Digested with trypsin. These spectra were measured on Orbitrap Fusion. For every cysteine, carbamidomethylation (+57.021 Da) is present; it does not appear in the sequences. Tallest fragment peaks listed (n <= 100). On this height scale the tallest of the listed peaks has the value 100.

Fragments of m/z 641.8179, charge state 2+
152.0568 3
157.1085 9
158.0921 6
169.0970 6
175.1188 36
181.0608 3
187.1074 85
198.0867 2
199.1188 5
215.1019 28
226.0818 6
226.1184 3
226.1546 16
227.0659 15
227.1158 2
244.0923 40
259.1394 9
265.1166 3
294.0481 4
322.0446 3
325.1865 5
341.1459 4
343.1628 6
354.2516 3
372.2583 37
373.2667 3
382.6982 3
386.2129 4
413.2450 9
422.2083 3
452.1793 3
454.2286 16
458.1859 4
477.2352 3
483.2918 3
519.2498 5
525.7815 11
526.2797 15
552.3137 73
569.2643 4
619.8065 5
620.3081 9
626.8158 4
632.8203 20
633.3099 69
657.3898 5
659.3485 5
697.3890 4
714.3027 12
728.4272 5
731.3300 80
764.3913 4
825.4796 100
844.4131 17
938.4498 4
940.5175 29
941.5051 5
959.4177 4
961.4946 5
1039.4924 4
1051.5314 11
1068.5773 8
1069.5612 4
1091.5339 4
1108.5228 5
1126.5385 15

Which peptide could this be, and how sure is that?
RSTSSPDIYTR
Match confidence: 0.90

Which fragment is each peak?
| m/z | ion |
|---|---|
| 157.1085 | y1-H2O |
| 158.0921 | y1-NH3 |
| 175.1188 | y1 |
| 227.1158 | b2-NH3 |
| 259.1394 | y2-NH3 |
| 382.6982 | y6²⁺ |
| 422.2083 | y3-NH3 |
| 519.2498 | b5 |
| 552.3137 | y4 |
| 632.8203 | prec-H2O²⁺ |
| 633.3099 | prec-NH3²⁺ |
| 714.3027 | b7-NH3 |
| 731.3300 | b7 |
| 764.3913 | y6 |
| 844.4131 | b8 |
| 938.4498 | y8 |
| 1039.4924 | y9 |
| 1108.5228 | b10 |
| 1126.5385 | y10 |
Probable co-eluting peptide: DVQDPAGVEPKK/2 at m/z 641.83, with b2 215.1019, b3 343.1628, y3 372.2583, b4 458.1859, y6 657.3898, y7 728.4272, y8 825.4796